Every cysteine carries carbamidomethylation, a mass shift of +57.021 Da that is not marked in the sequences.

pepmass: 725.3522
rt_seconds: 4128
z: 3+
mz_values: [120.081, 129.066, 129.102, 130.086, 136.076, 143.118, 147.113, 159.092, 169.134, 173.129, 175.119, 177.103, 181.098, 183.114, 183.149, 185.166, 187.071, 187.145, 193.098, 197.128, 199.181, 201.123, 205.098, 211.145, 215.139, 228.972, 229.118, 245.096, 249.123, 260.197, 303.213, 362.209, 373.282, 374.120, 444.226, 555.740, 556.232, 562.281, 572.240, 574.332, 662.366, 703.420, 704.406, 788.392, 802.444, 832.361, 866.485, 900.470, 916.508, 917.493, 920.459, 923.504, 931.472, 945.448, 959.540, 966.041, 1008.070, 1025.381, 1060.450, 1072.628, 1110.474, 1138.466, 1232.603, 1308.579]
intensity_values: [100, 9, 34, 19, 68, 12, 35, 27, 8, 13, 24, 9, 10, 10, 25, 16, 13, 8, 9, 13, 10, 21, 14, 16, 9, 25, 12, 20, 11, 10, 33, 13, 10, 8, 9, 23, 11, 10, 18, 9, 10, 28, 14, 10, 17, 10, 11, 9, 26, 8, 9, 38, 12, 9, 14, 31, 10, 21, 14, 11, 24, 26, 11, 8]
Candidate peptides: {"FGEMERDCLIGYGAAMLIK": "high"}
Modifications: only the fixed ones; Chemical formula: C95H152N24O28S3; Cleavages seen: 9 of 18; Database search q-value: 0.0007; Order not fixed by the main ion series: F1-G2, E3-C8, G13-M16
Fragment ions: 120.08 [imm. F]; 129.10 [y1-H2O]; 130.09 [y1-NH3]; 136.08 [imm. Y]; 147.11 [y1]; 177.10 [a2]; 187.15 [y3(2+)]; 205.10 [b2]; 260.20 [y2]; 373.28 [y3]; 444.23 [CLIG internal]; 703.42 [y7]; 866.49 [y8]; 923.50 [y9]; 1025.38 [b8]; 1110.47 [a9]; 1138.47 [b9]; 1308.58 [b11]

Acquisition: Experimental condition: organism: Metallosphaera javensis and Candidatus Micrarchaeota ARM-1; material: whole cells; treatment: co-culture with symbiont ARM-1. Peptides were generated by digestion with trypsin. The measurements used Orbitrap Exploris 480 as the mass spectrometer and HCD for fragmentation.